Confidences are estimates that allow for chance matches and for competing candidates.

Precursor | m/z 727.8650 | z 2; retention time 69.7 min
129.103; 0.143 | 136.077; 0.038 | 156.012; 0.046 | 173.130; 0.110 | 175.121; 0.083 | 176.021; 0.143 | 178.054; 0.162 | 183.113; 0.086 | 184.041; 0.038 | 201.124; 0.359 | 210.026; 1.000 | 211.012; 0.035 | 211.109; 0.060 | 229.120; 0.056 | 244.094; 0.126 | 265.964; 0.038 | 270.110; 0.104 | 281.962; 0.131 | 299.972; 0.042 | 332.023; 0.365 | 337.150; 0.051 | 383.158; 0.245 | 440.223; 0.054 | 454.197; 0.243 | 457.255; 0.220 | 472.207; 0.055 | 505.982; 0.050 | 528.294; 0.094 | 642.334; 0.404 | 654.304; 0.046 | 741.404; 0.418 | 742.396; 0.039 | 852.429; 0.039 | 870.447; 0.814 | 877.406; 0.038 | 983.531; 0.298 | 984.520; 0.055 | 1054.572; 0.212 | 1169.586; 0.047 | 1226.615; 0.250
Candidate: EVGDAIEVNAPGGAR
Estimated probability: 0.99
Modified residues: none | Explained intensity: 60% | Bonds covered: 10 of 14 | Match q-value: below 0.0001 | Residues whose order the peaks leave open: E1-V2, P11-A14
Ions assigned:
129.103; 0.143 [unknown] | 136.077; 0.038 [unknown] | 156.012; 0.046 [unknown] | 173.130; 0.110 [unknown] | 175.121; 0.083 [y1] | 176.021; 0.143 [unknown] | 178.054; 0.162 [unknown] | 183.113; 0.086 [unknown] | 184.041; 0.038 [unknown] | 201.124; 0.359 [a2] | 210.026; 1.000 [unknown] | 211.012; 0.035 [unknown] | 211.109; 0.060 [b2-H2O] | 229.120; 0.056 [b2] | 244.094; 0.126 [GDA internal] | 265.964; 0.038 [unknown] | 270.110; 0.104 [unknown] | 281.962; 0.131 [unknown] | 299.972; 0.042 [unknown] | 332.023; 0.365 [unknown] | 337.150; 0.051 [unknown] | 383.158; 0.245 [b4-H2O] | 440.223; 0.054 [y5-NH3] | 454.197; 0.243 [b5-H2O] | 457.255; 0.220 [y5] | 472.207; 0.055 [b5] | 505.982; 0.050 [unknown] | 528.294; 0.094 [y6] | 642.334; 0.404 [y7] | 654.304; 0.046 [unknown] | 741.404; 0.418 [y8] | 742.396; 0.039 [unknown] | 852.429; 0.039 [y9-H2O] | 870.447; 0.814 [y9] | 877.406; 0.038 [unknown] | 983.531; 0.298 [y10] | 984.520; 0.055 [unknown] | 1054.572; 0.212 [y11] | 1169.586; 0.047 [y12] | 1226.615; 0.250 [y13]

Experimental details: The proteins had been digested by trypsin. The instrument in this experiment was Q Exactive.